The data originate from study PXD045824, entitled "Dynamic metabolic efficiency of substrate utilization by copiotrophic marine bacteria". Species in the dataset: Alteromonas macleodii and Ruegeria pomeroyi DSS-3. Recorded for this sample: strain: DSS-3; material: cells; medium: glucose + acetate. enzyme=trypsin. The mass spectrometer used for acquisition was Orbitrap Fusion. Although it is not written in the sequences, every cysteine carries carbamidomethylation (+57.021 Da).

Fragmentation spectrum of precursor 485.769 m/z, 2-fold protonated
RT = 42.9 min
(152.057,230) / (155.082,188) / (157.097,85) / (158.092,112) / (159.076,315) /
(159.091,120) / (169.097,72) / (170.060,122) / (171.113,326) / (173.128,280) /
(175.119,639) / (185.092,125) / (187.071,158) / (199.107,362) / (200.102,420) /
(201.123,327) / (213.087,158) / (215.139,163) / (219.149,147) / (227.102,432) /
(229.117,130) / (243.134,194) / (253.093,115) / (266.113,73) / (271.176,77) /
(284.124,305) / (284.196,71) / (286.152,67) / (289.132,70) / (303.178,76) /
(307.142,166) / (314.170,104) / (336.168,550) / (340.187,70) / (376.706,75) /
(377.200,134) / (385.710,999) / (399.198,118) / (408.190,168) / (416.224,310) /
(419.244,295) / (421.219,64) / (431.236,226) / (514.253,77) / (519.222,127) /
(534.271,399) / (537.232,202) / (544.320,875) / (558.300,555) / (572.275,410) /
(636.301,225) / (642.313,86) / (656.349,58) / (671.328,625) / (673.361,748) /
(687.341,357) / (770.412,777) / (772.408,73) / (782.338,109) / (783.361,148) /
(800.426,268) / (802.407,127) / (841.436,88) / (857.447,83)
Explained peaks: 158.09 y1-NH3, 173.13 a2, 175.12 y1, 201.12 b2, 286.15 y2-NH3, 303.18 y2, 340.19 internal-PEL, 376.71 y6-H2O++, 377.20 y6-NH3++, 385.71 y6++, 431.24 y3, 544.32 y4, 673.36 y5, 770.41 y6, 857.45 y7
Peptide matches:
* LSPELQQR - 0.99
Formula: C41H71N13O14
Explained intensity: 35%
From protein: Selenide,water dikinase, putative (SPO2899, Q5LPE9)
Position in protein: 490-497
Species: Ruegeria pomeroyi
Order taken from the database: none
Apparently also in the isolation window: GAAVHDLMR (2+), giving 200.10 b3, 419.24 y3, 534.27 y4, 671.33 y5, 841.44 y7